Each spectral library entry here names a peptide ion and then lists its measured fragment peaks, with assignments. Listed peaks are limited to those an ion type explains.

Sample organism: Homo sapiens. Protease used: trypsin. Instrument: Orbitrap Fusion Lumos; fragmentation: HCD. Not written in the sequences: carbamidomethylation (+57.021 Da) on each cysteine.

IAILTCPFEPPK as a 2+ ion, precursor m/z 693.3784
• 129.10 <12> <y1-18>
• 147.11 <8> <y1>
• 157.13 <18> <a2>
• 185.13 <45> <b2>
• 187.14 <7> <internal LT-28>
• 197.13 <4> <internal LT-18>
• 199.18 <15> <internal IL-28>
• 215.14 <5> <internal LT>
• 226.15 <4> <y2-18>
• 227.18 <10> <internal IL>
• 244.17 <18> <y2>
• 262.09 <5> <internal TC>
• 298.21 <31> <b3>
• 323.21 <5> <y3-18>
• 341.22 <100> <y3>
• 374.17 <9> <internal PFE>
• 399.26 <5> <internal AILT>
• 437.71 <4> <y7^2+>
• 452.25 <5> <y4-18>
• 470.26 <6> <y4>
• 534.20 <6> <internal CPFE>
• 535.77 <4> <y9-18^2+>
• 592.31 <4> <y10-18^2+>
• 714.38 <38> <y6>
• 874.41 <27> <y7>
• 975.46 <60> <y8>
• 1088.54 <44> <y9>
• 1201.63 <13> <y10>
• 1272.67 <7> <y11>
Estimated confidence: 99%